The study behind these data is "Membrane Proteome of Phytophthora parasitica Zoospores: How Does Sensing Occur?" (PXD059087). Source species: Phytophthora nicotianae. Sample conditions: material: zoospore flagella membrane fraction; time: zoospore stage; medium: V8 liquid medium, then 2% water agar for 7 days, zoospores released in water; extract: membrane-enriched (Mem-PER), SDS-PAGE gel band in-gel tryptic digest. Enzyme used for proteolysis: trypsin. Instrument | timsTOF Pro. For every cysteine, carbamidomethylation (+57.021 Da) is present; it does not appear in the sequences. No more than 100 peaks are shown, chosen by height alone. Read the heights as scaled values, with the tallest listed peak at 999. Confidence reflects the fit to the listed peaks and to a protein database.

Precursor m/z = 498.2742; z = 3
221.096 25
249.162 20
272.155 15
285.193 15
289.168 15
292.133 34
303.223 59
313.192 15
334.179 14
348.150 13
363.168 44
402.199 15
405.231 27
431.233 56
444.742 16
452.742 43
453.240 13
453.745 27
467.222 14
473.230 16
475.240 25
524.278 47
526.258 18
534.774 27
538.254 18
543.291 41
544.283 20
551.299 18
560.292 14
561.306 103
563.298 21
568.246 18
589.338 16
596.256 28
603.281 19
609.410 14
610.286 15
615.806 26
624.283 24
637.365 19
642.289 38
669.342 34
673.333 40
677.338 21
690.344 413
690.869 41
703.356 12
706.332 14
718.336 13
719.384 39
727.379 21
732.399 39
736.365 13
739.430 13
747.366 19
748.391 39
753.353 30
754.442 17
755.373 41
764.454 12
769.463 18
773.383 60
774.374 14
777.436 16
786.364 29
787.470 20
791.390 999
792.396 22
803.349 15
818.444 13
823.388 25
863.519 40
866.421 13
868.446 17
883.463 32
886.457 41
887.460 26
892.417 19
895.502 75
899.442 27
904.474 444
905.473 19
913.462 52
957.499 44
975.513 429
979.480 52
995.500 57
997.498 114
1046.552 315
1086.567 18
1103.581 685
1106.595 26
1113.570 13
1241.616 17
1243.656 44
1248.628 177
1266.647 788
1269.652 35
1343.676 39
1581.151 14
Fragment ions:
292.133  int(YGA)
334.179  int(LYG)
363.168  int(YGAA)
452.742  y7^2
453.240  y7^2 13C
543.291  y4-H2O
544.283  y4-NH3
561.306  y4
589.338  b6
690.344  y5
773.383  y6-H2O
774.374  y6-NH3
791.390  y6
792.396  y6 13C
886.457  y7-H2O
887.460  y7-H2O 13C
904.474  y7
905.473  y7 13C
957.499  y8-H2O
975.513  y8
1046.552  y9
1103.581  y10
1248.628  y11-H2O
1266.647  y11
Peptide: ILYGAALTEEEKR
Estimated confidence: secure, 99%
Other possibilities: n/a
Modifications: none | Chemical formula: C66H109N17O22 | Mass error: +5.0 ppm | Share of listed intensity explained: 70% | Cleavages seen: 8 of 12 | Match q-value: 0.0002 | Measured neutral mass: 1491.801 Da